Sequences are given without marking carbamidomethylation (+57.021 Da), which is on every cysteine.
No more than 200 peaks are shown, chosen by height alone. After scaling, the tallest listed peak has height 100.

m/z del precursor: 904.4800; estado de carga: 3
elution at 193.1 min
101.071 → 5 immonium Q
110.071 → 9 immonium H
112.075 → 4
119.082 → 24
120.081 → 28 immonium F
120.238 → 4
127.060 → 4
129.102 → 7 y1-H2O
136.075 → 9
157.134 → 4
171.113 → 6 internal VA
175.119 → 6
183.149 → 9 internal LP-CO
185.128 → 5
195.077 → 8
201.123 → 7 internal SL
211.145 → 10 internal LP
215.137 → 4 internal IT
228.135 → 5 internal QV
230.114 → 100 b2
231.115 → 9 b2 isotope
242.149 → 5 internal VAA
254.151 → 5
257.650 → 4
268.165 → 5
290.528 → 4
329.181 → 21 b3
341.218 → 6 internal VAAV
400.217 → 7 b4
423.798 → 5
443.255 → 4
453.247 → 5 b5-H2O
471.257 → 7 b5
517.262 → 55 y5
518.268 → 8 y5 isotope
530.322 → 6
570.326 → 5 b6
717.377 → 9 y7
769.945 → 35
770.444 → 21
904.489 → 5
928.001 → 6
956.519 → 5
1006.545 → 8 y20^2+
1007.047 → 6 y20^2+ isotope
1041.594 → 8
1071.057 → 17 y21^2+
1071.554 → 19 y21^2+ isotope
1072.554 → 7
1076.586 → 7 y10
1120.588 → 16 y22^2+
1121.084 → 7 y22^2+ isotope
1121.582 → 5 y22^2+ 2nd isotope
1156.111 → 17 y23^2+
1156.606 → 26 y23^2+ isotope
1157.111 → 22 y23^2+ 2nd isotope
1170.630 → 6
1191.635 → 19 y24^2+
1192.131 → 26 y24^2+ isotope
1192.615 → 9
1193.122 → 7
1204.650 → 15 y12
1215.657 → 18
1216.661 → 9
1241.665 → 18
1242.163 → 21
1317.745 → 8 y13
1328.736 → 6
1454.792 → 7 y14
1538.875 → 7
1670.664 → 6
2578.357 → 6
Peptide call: TQVAAVETGGITQHIGAFLVSLPSGEK picked at isotope +1
Certainty: 85%
Alternatives: -
Formula: C120H196N32O39 | Calculated mass: 2709.4337 Da | Share of listed intensity explained: 65% | Backbone bonds with an ion: 12 of 26 | Stretches of unproven order: T1-Q2, T8-Q13, G16-A17, F18-V20, S21-L22, P23-K27

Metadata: Material from Homo sapiens was analysed. Conditions of this sample: material: formalin-fixed paraffin-embedded tumor tissue; clinical group: diffuse large B-cell lymphoma; mixed: patient tumor and super-SILAC cell line standard; extract: tryptic peptides, strong anion exchange fractionation. Digestion enzyme: trypsin. Fragmentation was carried out by HCD.